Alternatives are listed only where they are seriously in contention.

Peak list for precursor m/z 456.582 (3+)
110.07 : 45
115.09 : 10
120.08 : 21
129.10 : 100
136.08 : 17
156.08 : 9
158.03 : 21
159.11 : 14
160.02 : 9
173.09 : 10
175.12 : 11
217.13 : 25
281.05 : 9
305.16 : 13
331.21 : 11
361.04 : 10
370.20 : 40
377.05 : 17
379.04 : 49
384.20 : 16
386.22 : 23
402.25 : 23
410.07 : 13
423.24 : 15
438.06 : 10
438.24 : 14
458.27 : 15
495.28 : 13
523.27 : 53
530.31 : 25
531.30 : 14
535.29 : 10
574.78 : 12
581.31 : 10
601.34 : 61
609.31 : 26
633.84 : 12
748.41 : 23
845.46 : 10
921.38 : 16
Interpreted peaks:
175.12 → y1
331.21 → y3
402.25 → y4
530.31 → y5
601.34 → y6
748.41 → y7
845.46 → y8
423.24 → y8^2
633.84 → y12^2
386.22 → b4
523.27 → b5
384.20 → b7^2
495.28 → a5
110.07 → Imm-H
120.08 → Imm-F
Best match: TGARHPFAQAVGR (0.99)
Molecular formula: C59H94N22O16
Monoisotopic mass: 1366.7218 Da

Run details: The study covers Escherichia coli and Homo sapiens. A549 cells infected with Salmonella enterica; MAPP proteasome-peptide isolation, proteasome pull-down and whole-cell extract; trypsin digestion for shotgun; label-free LC-MS/MS on Orbitrap Exploris 480. Conditions of this sample: strain: A549; material: cells. The analysis was done without digesting the sample with a protease. The instrument in this experiment was Orbitrap Exploris 480; ions were fragmented by HCD.